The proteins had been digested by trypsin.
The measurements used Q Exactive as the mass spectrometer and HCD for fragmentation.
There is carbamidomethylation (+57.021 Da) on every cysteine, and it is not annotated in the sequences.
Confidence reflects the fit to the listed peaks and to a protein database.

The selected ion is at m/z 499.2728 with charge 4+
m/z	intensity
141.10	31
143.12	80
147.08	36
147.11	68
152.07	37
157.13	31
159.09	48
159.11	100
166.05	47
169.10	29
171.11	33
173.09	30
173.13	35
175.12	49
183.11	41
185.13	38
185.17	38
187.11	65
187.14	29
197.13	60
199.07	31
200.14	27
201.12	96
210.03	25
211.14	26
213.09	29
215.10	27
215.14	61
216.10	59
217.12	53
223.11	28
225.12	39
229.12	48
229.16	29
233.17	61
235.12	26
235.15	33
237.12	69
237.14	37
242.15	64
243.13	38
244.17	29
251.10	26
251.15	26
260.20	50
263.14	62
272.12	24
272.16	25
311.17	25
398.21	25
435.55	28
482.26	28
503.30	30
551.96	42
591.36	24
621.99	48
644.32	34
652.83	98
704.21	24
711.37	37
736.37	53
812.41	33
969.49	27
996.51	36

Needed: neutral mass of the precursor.
That works out to 1993.062 Da: (m/z − 1.00728) × 4.

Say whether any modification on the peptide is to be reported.
No, none.

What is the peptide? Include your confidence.
LQVHLVPHTHDDVGWLK - 0.99

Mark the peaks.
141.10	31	?
143.12	80	?
147.08	36	?
147.11	68	y1
152.07	37	?
157.13	31	?
159.09	48	imm(W)
159.11	100	?
166.05	47	?
169.10	29	?
171.11	33	?
173.09	30	?
173.13	35	?
175.12	49	?
183.11	41	?
185.13	38	?
185.17	38	?
187.11	65	?
187.14	29	?
197.13	60	?
199.07	31	?
200.14	27	?
201.12	96	?
210.03	25	?
211.14	26	?
213.09	29	?
215.10	27	?
215.14	61	?
216.10	59	?
217.12	53	?
223.11	28	?
225.12	39	b2-NH3
229.12	48	?
229.16	29	?
233.17	61	?
235.12	26	?
235.15	33	?
237.12	69	?
237.14	37	?
242.15	64	b2
243.13	38	?
244.17	29	?
251.10	26	?
251.15	26	?
260.20	50	y2
263.14	62	?
272.12	24	DVG internal
272.16	25	?
311.17	25	?
398.21	25	?
435.55	28	y11^3+
482.26	28	?
503.30	30	y4
551.96	42	y14^3+
591.36	24	b5
621.99	48	?
644.32	34	y11-NH3^2+
652.83	98	y11^2+
704.21	24	?
711.37	37	?
736.37	53	?
812.41	33	?
969.49	27	y8
996.51	36	?

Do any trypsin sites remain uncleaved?
There are none.

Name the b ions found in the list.
b2 and b5.

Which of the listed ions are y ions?
y1, y2, y4, y8, y11 and y14.

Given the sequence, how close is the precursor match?
The computed m/z is 499.2706; the error is therefore +4.4 ppm.